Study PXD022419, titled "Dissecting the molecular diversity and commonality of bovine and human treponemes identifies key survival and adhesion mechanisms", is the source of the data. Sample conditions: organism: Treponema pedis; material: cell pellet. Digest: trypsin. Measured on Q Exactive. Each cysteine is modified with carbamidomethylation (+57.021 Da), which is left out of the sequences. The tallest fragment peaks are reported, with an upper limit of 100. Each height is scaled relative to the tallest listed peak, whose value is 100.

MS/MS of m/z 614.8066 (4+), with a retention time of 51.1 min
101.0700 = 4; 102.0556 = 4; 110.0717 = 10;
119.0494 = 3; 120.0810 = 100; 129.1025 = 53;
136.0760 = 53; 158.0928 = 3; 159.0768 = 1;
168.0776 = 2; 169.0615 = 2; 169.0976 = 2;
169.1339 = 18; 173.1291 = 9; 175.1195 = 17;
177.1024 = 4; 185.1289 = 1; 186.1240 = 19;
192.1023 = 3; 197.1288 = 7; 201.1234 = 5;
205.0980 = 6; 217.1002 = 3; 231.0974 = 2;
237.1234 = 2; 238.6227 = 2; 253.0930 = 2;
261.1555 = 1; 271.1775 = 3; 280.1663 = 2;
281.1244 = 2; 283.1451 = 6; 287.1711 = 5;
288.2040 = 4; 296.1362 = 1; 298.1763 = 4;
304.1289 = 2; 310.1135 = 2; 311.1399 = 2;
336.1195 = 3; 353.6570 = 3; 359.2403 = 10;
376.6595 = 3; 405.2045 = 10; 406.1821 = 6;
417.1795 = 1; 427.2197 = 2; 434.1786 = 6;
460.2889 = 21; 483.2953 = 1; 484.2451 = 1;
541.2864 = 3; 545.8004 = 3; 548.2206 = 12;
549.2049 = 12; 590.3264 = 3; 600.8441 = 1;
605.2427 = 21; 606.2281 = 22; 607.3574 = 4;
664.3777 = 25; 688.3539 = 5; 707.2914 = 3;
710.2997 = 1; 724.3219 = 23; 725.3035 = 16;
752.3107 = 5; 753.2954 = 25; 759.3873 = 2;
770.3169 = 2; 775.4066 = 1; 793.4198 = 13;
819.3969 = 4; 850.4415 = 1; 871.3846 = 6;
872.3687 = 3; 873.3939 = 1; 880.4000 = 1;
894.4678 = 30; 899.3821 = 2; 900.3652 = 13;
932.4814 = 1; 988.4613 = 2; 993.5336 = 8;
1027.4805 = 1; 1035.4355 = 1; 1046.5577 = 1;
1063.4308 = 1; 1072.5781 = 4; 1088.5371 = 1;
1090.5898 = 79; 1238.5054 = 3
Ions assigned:
- y1, 175.1195
- y2, 288.2040
- y3, 359.2403
- y4, 460.2889
- y5, 607.3574
- y6, 664.3777
- y7, 793.4198
- y8, 894.4678
- y9, 993.5336
- y10, 1090.5898
- y10 2+, 545.8004
- b8, 770.3169
- y2-NH3, 271.1775
- y5-NH3, 590.3264
- y7-H2O, 775.4066
- y10-H2O, 1072.5781
- y11-H2O 2+, 600.8441
- b2-H2O, 168.0776
- b2-NH3, 169.0615
- b4-H2O, 296.1362
- b5-NH3, 434.1786
- b5-H2O 2+, 217.1002
- b6-H2O, 548.2206
- b6-NH3, 549.2049
- b7-H2O, 605.2427
- b7-NH3, 606.2281
- b8-H2O, 752.3107
- b8-NH3, 753.2954
- b8-H2O 2+, 376.6595
- b9-H2O, 899.3821
- b9-NH3, 900.3652
- b10-NH3, 1063.4308
- a1, 101.0700
- a2, 158.0928
- int TG, 159.0768
- int PV-CO, 169.1339
- int VT-CO, 173.1291
- int GF-CO, 177.1024
- int AI, 185.1289
- int GK, 186.1240
- int PV, 197.1288
- int VT, 201.1234
- int GF, 205.0980
- int TE, 231.0974
- int HD, 253.0930
- int PVT-H2O, 280.1663
- int FY-CO, 283.1451
- int TGK, 287.1711
- int PVT, 298.1763
- int GHD, 310.1135
- int FY, 311.1399
- int PVTE, 427.2197
- E immonium, 102.0556
- H immonium, 110.0717
- F immonium, 120.0810
- Y immonium, 136.0760
Candidate sequences:
  QGAGHDGFFYTGKPVTEGFTAIR	high
Modifications: none
Chemical formula: C112H162N30O33
Calculated mass: 2455.1921 Da
Bond coverage: 11 of 22
Precursor neutral mass: 2455.197 Da
Residues whose order the peaks leave open: Q1-F8, F9-K13